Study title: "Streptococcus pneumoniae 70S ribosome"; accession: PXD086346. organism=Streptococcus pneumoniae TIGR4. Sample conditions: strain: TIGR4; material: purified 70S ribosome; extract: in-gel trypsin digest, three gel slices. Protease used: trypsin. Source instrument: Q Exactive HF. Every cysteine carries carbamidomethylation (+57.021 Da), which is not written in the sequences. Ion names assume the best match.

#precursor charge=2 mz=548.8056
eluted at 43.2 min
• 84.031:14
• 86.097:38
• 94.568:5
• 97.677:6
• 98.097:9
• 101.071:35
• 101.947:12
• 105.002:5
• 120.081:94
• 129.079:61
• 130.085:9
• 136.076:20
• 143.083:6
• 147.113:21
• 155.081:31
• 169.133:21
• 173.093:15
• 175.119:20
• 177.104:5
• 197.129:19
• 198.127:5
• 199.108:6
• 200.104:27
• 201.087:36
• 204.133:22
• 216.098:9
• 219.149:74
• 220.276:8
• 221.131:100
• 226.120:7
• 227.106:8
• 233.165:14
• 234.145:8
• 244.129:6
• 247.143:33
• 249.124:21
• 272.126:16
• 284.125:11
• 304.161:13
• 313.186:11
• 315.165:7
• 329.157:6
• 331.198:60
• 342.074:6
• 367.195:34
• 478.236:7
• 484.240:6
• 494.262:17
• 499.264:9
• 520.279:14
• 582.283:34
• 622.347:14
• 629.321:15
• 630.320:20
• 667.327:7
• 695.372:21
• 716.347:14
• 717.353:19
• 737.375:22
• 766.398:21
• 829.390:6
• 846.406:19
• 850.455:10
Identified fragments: 147.11 y1 | 234.15 y2 | 331.20 y3 | 494.26 y4 | 622.35 y5 | 737.38 y6 | 850.46 y7 | 499.26 y8++ | 247.14 b2 | 766.40 b6 | 130.09 y1-NH3 | 313.19 y3-H2O | 219.15 a2 | 86.10 Imm-L/I | 120.08 Imm-F | 136.08 Imm-Y
Assignment: VFIDKYPSK, high, 99%
Modifications: none
Molecular formula: C53H81N11O14
Monoisotopic mass: 1095.5964 Da
From protein: Ribonuclease R (rnr, A0A0H2UPW1)
Protein positions: 183-191
Organism: Streptococcus pneumoniae
Observed mass: 1095.597 Da
Order not shown by the fragments: none